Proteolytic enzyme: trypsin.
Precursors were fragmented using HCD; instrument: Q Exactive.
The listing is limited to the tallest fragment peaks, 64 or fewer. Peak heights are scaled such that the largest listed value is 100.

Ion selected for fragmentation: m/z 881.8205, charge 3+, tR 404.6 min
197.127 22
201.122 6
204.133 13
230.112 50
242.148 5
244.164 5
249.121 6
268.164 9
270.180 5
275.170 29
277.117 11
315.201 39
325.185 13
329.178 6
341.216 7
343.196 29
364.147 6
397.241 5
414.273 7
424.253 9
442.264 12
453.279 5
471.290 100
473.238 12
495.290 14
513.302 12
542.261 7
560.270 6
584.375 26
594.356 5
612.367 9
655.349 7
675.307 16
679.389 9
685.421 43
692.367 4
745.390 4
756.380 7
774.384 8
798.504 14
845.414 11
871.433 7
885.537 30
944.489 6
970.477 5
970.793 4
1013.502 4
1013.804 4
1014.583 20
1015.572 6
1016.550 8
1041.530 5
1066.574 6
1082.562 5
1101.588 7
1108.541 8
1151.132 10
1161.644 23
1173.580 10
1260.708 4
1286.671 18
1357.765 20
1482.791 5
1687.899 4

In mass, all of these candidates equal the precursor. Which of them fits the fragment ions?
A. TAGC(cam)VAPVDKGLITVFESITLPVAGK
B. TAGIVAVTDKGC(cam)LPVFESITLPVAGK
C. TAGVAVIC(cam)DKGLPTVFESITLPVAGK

Pick B, TAGIVAVTDKGC(cam)LPVFESITLPVAGK. Matched b and y ion counts: 14 for A, 24 for B and 16 for C.

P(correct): 0.99
Interpreted peaks: internal-PV at 197.13; internal-VT at 201.12; y2 at 204.13; b3 at 230.11; internal-AGI at 242.15; internal-FE-CO at 249.12; internal-PVA at 268.16; internal-GIV at 270.18; y3 at 275.17; internal-FE at 277.12; a4 at 315.20; b4-H2O at 325.19; internal-AGIV at 341.22; b4 at 343.20; internal-FES at 364.15; b5-H2O at 424.25; b5 at 442.26; y5 at 471.29; internal-PVFE at 473.24; b6-H2O at 495.29; b6 at 513.30; internal-PVFES at 560.27; y6 at 584.38; b7-H2O at 594.36; b7 at 612.37; y13^2+ at 679.39; y7 at 685.42; b14^2+ at 692.37; y8 at 798.50; b17-NH3^2+ at 871.43; y9 at 885.54; y10 at 1014.58; y21^2+ at 1101.59; y22^2+ at 1151.13; y11 at 1161.64; b12 at 1173.58; y12 at 1260.71; b13 at 1286.67; y13 at 1357.77; b15 at 1482.79; y16 at 1687.90